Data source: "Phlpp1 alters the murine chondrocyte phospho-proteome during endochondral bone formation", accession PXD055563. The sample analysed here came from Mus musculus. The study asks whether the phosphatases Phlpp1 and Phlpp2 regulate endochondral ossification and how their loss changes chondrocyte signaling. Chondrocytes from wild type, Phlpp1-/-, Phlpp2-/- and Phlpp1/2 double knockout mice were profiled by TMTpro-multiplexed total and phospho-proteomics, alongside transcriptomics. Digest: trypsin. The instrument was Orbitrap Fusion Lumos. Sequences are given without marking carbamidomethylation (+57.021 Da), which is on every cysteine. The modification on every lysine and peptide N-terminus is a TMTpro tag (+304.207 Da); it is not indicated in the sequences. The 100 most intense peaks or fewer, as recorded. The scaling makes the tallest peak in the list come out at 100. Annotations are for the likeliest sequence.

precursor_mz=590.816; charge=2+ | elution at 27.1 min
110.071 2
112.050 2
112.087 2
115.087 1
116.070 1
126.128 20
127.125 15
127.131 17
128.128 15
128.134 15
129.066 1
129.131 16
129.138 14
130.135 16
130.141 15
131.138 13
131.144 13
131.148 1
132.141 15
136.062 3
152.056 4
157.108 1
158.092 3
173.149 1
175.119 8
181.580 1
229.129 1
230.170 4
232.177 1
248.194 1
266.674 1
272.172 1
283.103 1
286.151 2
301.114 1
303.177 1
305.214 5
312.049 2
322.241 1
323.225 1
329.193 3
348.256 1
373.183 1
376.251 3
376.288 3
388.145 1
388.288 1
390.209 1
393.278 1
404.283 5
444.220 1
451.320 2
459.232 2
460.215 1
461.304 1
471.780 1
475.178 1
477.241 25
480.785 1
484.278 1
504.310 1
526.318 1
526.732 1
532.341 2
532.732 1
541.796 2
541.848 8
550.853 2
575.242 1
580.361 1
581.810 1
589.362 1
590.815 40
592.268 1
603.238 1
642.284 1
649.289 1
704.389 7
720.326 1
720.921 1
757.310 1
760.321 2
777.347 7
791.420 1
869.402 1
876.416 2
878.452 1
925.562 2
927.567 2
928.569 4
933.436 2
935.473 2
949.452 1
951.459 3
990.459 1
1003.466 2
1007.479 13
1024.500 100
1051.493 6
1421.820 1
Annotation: 112.09 imm R-NH3, 126.13 tag reporter, 127.13 tag reporter, 127.13 tag reporter, 128.13 tag reporter, 128.13 tag reporter, 129.13 tag reporter, 129.14 tag reporter, 130.14 tag reporter, 130.14 tag reporter, 131.14 tag reporter, 131.14 tag reporter, 131.15 tag reporter, 132.14 tag reporter, 157.11 y1-H2O+, 158.09 y1-NH3+, 175.12 y1+, 229.13 y2-NH3+, 286.15 y3-NH3+, 301.11 GAGD internal, 303.18 y3+, 305.21 whole tag, 373.18 y4-NH3+, 376.29 a1+, 390.21 y4+, 404.28 b1+, 459.23 y5-H2O+, 460.22 y5-NH3+, 461.30 b2+, 477.24 y5+, 532.34 b3+, 575.24 y6-NH3+, 581.81 precursor-H2O++, 590.82 precursor++, 649.29 y7+, 704.39 b5+, 720.33 y8+, 760.32 y9-NH3+, 777.35 y9+, 791.42 b6+, 878.45 b7+, 935.47 b8+
Match: VGAGDSSGAR
Probability correct: 99%
Cleavages seen: 8 of 9
Source protein: Very-long-chain (3R)-3-hydroxyacyl-CoA dehydratase 2 (Hacd2, Q9D3B1)
Species: Mus musculus
Order taken from the database: G4-D5